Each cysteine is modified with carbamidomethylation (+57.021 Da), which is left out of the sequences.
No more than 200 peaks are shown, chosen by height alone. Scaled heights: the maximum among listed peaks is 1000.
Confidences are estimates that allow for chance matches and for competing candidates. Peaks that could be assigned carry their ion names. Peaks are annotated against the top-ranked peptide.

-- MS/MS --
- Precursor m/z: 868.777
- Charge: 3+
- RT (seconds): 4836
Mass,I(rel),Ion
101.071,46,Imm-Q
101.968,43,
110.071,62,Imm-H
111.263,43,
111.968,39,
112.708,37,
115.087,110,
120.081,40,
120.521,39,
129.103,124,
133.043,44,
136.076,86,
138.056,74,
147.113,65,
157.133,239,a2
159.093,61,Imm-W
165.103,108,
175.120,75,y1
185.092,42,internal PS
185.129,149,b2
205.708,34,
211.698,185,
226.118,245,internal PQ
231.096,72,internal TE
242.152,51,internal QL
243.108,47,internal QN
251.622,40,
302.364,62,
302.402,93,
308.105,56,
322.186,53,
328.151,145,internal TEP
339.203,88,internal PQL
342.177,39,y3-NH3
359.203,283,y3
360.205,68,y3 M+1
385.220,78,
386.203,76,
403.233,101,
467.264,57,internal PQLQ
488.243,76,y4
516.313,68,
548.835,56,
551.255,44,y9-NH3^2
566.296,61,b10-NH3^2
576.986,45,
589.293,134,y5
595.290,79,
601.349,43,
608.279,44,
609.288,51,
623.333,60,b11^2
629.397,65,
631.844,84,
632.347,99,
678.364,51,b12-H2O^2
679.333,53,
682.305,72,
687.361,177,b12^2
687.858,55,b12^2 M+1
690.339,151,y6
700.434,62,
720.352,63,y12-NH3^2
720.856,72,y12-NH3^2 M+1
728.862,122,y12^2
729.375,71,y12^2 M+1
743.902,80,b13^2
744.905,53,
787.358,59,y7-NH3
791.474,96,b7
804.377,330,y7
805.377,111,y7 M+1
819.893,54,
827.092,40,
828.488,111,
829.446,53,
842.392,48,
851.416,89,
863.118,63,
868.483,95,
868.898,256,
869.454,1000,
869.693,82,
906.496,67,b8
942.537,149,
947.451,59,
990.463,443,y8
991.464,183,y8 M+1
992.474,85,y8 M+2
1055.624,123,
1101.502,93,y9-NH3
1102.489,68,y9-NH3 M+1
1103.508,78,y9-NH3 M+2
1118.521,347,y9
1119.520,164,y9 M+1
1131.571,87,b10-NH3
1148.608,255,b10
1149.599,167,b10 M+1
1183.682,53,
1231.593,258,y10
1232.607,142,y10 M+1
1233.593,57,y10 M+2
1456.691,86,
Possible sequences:
* AILKN(deam)HLDQNPQLQWNTTEPSR [probable]
Chemical formula: C113H178N34O37; Theoretical neutral mass: 2603.3092 Da

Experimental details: Species listed for the study: Mus musculus and Rattus norvegicus. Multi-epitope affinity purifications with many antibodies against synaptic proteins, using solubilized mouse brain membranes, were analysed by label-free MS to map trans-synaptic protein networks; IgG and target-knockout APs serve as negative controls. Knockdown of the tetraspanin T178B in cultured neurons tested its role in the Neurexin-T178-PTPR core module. Experimental condition: material: brain membrane fraction; treatment: none (input membranes); method: Q Exactive HF-X, HCD top25. Digestion was done with trypsin. The fragmentation method was HCD.